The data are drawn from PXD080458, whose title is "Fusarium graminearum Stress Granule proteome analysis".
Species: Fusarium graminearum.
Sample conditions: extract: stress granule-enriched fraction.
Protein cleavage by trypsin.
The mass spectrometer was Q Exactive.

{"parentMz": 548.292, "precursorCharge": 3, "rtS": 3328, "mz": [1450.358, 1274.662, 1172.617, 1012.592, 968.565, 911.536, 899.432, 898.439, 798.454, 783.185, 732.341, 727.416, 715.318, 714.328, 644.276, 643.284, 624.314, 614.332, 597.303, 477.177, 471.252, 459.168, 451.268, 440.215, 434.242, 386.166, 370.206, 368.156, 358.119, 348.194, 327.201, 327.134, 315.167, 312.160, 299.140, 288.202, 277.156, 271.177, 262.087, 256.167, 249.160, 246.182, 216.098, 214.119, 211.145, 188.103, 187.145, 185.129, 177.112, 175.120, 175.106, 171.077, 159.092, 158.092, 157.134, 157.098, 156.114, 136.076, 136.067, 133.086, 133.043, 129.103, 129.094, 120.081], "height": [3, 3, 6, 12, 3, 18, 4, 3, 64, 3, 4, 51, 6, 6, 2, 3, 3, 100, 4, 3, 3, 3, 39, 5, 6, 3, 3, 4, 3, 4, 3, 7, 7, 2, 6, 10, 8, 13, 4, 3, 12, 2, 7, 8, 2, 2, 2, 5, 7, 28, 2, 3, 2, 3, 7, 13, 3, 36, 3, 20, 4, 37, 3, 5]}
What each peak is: a2 (129.103), immonium C(cam) (133.043), immonium Y (136.076), b2 (157.098), internal LA-CO (157.134), y1-NH3 (158.092), y1 (175.120), internal LA (185.129), internal NT-CO (188.103), internal VN (214.119), internal NT (216.098), internal IY-CO (249.160), b3 (256.167), internal TC(+57.02) (262.087), y2-NH3 (271.177), internal IY (277.156), y2 (288.202), internal YY-CO (299.140), internal VNT (315.167), internal YY (327.134), internal AIY (348.194), b4 (370.206), y3-NH3 (434.242), y3 (451.268), internal NTC(+57.02)T (477.177), y4-NH3 (597.303), y4 (614.332), b7-H2O (714.328), y5 (727.416), b7 (732.341), y6 (798.454), b9-NH3 (899.432), y7 (911.536), y8 (1012.592), y9 (1172.617)
Interpretation: GVVNTC(+57.02)TLAIYYLR (prob. 0.99)
Mods: carbamidomethylation on C6; Chemical formula: C74H119N19O21S; Share of listed intensity explained: 83%; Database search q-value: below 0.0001; Observed mass: 1641.854 Da